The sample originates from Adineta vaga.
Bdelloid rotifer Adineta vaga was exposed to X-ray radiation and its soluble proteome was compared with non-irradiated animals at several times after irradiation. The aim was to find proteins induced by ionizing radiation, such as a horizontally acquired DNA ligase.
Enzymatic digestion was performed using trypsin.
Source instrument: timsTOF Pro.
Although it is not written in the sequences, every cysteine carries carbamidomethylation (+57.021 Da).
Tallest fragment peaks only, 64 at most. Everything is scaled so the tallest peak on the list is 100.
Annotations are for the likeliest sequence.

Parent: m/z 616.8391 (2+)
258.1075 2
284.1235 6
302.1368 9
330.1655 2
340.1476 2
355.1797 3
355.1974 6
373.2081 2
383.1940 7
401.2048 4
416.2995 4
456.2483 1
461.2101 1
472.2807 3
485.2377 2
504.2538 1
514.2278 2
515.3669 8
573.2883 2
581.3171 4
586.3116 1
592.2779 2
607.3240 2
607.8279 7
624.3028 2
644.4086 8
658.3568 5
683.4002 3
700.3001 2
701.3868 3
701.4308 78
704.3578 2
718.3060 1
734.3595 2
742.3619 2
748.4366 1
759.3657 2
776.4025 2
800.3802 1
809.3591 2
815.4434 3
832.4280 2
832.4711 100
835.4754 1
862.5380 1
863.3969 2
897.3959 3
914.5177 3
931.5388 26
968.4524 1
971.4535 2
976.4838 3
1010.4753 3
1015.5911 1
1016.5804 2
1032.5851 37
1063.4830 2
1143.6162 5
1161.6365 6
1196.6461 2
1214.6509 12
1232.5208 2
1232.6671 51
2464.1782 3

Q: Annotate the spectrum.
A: {"284.12": "b3-H2O", "302.14": "b3", "330.17": "int ETV", "373.21": "a4", "383.19": "b4-H2O", "401.20": "b4", "416.30": "y3", "461.21": "int ETVM", "514.23": "b5-H2O", "515.37": "y4", "581.32": "y10^2", "607.83": "precursor-H2O^2", "644.41": "y5", "700.30": "b7-H2O", "701.43": "y6", "718.31": "b7", "815.44": "y7-NH3", "832.47": "y7", "914.52": "y8-NH3", "931.54": "y8", "1032.59": "y9", "1143.62": "y10-H2O", "1161.64": "y10", "1232.67": "precursor"}

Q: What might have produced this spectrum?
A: AETVMGEVLKR
Confidence in the match: confident
Next best: none

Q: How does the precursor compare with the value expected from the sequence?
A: The calculated value is m/z 616.8370, and the resulting error is +3.4 ppm.

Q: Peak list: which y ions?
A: y3, y4, y5, y6, y7, y8, y9 and y10.

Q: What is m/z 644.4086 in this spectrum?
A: The ion observed at m/z 644.4086 is y5. It represents the last 5 residues (EVLKR), charge 1+.

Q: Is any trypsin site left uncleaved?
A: Missed cleavage count: 1; located after K10.